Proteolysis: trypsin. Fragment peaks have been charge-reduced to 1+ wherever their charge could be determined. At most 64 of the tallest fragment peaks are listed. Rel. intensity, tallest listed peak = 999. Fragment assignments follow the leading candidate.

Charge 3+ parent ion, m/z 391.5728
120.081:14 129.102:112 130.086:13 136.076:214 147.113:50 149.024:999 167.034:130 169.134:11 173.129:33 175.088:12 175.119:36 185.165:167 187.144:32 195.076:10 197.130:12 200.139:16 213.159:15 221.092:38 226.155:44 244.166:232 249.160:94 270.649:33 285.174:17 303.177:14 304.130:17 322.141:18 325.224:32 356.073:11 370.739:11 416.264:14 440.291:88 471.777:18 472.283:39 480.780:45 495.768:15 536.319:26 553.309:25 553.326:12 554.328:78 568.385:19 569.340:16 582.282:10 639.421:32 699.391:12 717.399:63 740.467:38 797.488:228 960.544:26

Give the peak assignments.
147.11: y1; 244.17: y2; 440.29: y4; 568.39: y5; 639.42: y6; 740.47: y7; 370.74: y7++; 797.49: y8; 960.54: y9; 480.78: y9++; 213.16: b2; 129.10: y1-H2O; 130.09: y1-NH3; 226.16: y2-H2O; 325.22: y3-H2O; 471.78: y9-H2O++; 185.17: a2; 304.13: int. YGT-H2O; 322.14: int. YGT; 136.08: immonium Y

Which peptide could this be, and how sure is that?
#1 VLYGTAKPVPK - very strong, 99%

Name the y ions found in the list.
y1, y2, y4, y5, y6, y7, y8 and y9.

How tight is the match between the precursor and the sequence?
theoretical_mz=391.5728; error=+0.1 ppm.

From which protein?
Beta-parvin (LOC118262643, A0A2H1WC16, Spodoptera frugiperda), residues 161 to 171 (not unique: other genes encoding it, 1).